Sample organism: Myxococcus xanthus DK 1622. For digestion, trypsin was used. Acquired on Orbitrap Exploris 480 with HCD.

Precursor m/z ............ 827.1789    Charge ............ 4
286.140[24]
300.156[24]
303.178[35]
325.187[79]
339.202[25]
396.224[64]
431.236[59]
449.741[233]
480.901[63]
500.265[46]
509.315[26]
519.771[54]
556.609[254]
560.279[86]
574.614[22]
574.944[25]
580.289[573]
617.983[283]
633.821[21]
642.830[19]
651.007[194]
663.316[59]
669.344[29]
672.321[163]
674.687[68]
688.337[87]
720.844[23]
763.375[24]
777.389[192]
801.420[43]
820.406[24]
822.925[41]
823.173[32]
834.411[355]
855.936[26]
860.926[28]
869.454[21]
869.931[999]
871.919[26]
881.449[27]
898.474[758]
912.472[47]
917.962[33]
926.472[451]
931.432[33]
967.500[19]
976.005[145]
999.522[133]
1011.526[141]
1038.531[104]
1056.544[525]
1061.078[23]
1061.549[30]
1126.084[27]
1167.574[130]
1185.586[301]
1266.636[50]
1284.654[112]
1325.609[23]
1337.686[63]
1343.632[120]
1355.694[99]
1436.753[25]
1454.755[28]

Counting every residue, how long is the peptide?
Residues: 30.

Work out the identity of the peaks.
internal VEG 286.140, internal AVE 300.156, y(2) 303.178, internal PIN 325.187, internal PLQ 339.202, internal PINA 396.224, y(3) 431.236, y(7)++ 449.741, b(13)+++ 480.901, y(8)++ 500.265, y(9)-H2O++ 519.771, b(15)+++ 556.609, y(4) 560.279, b(16)+++ 580.289, b(17)+++ 617.983, y(11)-H2O++ 633.821, y(11)++ 642.830, b(18)+++ 651.007, b(12)-H2O++ 663.316, y(12)-H2O++ 669.344, b(12)++ 672.321, b(19)+++ 674.687, y(5) 688.337, b(13)++ 720.844, b(14)++ 777.389, y(6) 801.420, precursor-NH3++++ 822.925, precursor-NH3++++ isotope 823.173, b(15)++ 834.411, b(16)-H2O++ 860.926, b(16)++ 869.931, y(7)-NH3 881.449, y(7) 898.474, b(17)-NH3++ 917.962, b(17)++ 926.472, b(8) 931.432, b(18)-NH3++ 967.500, b(18)++ 976.005, y(8) 999.522, b(19)++ 1011.526, y(9)-H2O 1038.531, y(9) 1056.544, y(10)-H2O 1167.574, y(10) 1185.586, y(11)-H2O 1266.636, y(11) 1284.654, y(12)-H2O 1337.686, b(12) 1343.632, y(12) 1355.694, y(13)-H2O 1436.753, y(13) 1454.755

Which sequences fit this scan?
TLANQEHHPESVPINALVAVEGTPLQEQQR, 0.99

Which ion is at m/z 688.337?
The ion y(5) accounts for m/z 688.337: the last 5 residues (QEQQR), charge 1+.

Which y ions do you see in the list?
y2, y3, y4, y5, y6, y7, y8, y9, y10, y11, y12 and y13.

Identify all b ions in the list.
b8, b12, b13, b14, b15, b16, b17, b18 and b19.

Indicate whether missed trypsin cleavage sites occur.
No missed cleavages.